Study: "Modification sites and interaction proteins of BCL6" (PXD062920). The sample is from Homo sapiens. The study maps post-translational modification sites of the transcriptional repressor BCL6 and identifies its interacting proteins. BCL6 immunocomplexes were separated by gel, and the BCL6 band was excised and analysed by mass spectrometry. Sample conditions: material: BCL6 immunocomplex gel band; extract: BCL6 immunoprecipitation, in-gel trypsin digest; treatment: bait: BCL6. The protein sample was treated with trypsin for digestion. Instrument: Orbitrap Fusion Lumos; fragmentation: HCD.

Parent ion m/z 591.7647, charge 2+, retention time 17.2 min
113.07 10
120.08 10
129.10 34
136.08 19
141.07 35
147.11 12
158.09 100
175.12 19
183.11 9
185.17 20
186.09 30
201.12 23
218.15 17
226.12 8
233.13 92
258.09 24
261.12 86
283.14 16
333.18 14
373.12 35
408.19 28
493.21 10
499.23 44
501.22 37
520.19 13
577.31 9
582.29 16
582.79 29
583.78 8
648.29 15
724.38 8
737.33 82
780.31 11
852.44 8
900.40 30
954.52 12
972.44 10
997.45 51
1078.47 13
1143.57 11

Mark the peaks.
| m/z | ion |
|---|---|
| 158.09 | a2 |
| 233.13 | PY-28 internal |
| 261.12 | PY internal |
| 737.33 | y6 |
| 997.45 | y8 |
| 499.23 | y8(2+) |
| 501.22 | PC[Carbamidomethyl]DK internal |
| 373.12 | PC[Carbamidomethyl]D internal |
| 186.09 | b2 |
| 900.40 | y7 |
| 408.19 | PYF internal |
| 258.09 | PC[Carbamidomethyl] internal |
| 201.12 | y2-17 |
| 136.08 | immonium Y |
| 218.15 | y2 |
| 283.14 | b3 |
| 333.18 | y3 |
| 520.19 | FPC[Carbamidomethyl]D internal |
| 780.31 | PYFPC[Carbamidomethyl]D internal |
| 493.21 | y4 |
| 120.08 | immonium F |

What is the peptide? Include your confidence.
- NAPYFPC[Carbamidomethyl]DKA, secure, 98%